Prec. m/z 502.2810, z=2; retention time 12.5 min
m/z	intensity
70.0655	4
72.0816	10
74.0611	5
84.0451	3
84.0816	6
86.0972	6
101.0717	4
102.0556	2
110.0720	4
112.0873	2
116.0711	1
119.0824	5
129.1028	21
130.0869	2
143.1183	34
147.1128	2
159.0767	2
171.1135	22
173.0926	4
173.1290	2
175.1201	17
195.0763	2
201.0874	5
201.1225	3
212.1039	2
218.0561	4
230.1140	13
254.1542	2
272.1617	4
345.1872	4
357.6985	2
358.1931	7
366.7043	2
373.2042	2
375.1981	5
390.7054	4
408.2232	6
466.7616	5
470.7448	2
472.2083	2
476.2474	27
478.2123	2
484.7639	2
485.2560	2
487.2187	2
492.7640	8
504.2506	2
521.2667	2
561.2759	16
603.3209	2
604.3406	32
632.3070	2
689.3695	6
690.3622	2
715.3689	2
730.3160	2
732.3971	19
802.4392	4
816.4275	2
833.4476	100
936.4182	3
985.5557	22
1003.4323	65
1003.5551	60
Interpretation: AVTQKTAER
Probability: 0.99
PTMs: none
Formula: C41H74N14O15
Monoisotopic mass: 1002.5458 Da
Share of listed intensity explained: 66%
Backbone bonds with an ion: 7 of 8
Taxon: Homo sapiens
Observed mass: 1002.547 Da
Assignments:
72.08	V immonium
74.06	T immonium
84.05	E-H2O immonium
84.08	K-NH3 immonium
101.07	Q immonium
102.06	E immonium
112.09	R-NH3 immonium
143.12	a2
171.11	b2
173.09	int(TA)
173.13	int(VT-CO)
175.12	y1
201.09	int(AE)
201.12	int(VT)
230.11	y4-NH3++
254.15	b3-H2O
272.16	b3
357.70	y6-H2O++
358.19	y6-NH3++
366.70	y6++
375.20	y3
408.22	y7-H2O++
466.76	y8++
476.25	y4
604.34	y5
715.37	y6-NH3
732.40	y6
816.43	y7-NH3
833.45	y7
1003.56	p

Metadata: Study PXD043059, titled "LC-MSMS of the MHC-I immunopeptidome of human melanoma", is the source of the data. Source organism: Homo sapiens. Conditions of this sample: extract: MHC class I immunoprecipitated peptides. Keep in mind that nobody digested this sample with a protease before measuring it. Note that the instrument was orbitrap.